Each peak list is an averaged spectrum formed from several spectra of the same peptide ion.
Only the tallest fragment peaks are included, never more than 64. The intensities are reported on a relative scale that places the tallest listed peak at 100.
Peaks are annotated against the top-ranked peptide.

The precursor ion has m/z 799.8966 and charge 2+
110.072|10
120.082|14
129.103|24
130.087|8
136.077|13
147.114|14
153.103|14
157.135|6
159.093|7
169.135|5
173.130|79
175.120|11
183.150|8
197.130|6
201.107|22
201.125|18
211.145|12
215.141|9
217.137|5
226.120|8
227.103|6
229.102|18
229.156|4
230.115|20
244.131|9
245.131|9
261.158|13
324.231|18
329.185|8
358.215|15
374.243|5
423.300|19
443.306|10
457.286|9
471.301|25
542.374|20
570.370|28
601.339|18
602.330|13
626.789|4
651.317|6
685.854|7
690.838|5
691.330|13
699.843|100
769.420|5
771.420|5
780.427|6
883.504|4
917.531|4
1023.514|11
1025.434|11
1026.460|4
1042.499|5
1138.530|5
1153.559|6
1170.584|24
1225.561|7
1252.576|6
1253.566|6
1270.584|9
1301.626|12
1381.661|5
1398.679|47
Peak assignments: 147.11 y1 +K, 261.16 y2 +N, 374.24 y3 +L, 780.43 y7, 1023.51 y9 +NE, 1170.58 y10 +F, 1301.63 y11 +M, 651.32 y11²⁺, 1398.68 y12 +P, 699.84 y12²⁺, 201.13 b2 +TV, 1225.56 b11, 129.10 y1-H2O, 130.09 y1-NH3, 244.13 y2-NH3, 1153.56 y10-NH3, 1381.66 y12-NH3, 690.84 y12-H2O²⁺, 691.33 y12-NH3²⁺, 173.13 a2, 169.14 internal VP-CO, 197.13 internal VP, 201.11 internal PM-CO, 229.10 internal PM, 120.08 imm. F
Putative IDs:
* TVPMFNEALAELNK and a sodium ion in place of a proton (+21.982 Da), position not fixed by the fragments 99%

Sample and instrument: This one is from Escherichia coli. Peptide fragmentation: HCD.